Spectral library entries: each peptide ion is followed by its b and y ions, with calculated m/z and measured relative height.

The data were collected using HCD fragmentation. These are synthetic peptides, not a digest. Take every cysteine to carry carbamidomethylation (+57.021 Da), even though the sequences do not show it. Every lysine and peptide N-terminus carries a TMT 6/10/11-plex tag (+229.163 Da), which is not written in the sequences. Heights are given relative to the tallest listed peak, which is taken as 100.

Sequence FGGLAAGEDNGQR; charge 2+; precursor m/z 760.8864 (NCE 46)
175.119 100 y1
303.178 6 y2
360.199 10 y3
377.239 22 b1
434.260 27 b2
474.242 97 y4
491.282 69 b3
589.269 22 y5
604.366 60 b4
675.403 43 b5
746.440 15 b6
775.333 3 y7
803.461 11 b7
846.370 4 y8
917.407 3 y9
932.504 4 b8
1047.531 4 b9
1087.513 3 y11
1144.534 3 y12

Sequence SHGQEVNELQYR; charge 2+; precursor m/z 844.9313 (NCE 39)
175.119 76 y1
317.202 100 b1
338.182 27 y2
434.230 35 b6++
454.261 58 b2
466.241 22 y3
491.251 63 b7++
511.283 28 b3
555.773 91 b8++
579.325 79 y4
612.315 14 b9++
639.341 36 b4
676.344 8 b10++
686.834 24 y11++
708.367 16 y5
768.384 54 b5
822.410 25 y6
867.452 31 b6
921.479 40 y7
981.495 21 b7
1050.521 22 y8
1110.538 29 b8
1178.580 16 y9
1223.622 11 b9
1235.601 59 y10
1351.680 8 b10
1372.660 24 y11
1514.744 9 b11

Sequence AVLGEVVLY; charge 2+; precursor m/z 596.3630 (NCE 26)
182.081 7 y1
295.165 24 y2
513.360 2 b3
570.381 2 b4
699.424 37 b5
798.492 96 b6
897.561 100 b7
1010.645 9 b8

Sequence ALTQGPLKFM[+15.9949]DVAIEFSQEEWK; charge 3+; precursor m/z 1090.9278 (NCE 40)
301.207 89 b1
376.276 100 y1
414.291 44 b2
515.339 33 b3
562.355 63 y2
634.411 36 b8++
643.398 34 b4
691.398 35 y3
700.419 26 b5
707.945 11 b9++
820.440 28 y4
838.976 15 b11++
910.556 15 b7
924.029 10 b13++
1035.531 26 y6
1182.599 25 y7
1311.642 19 y8
1495.763 9 y10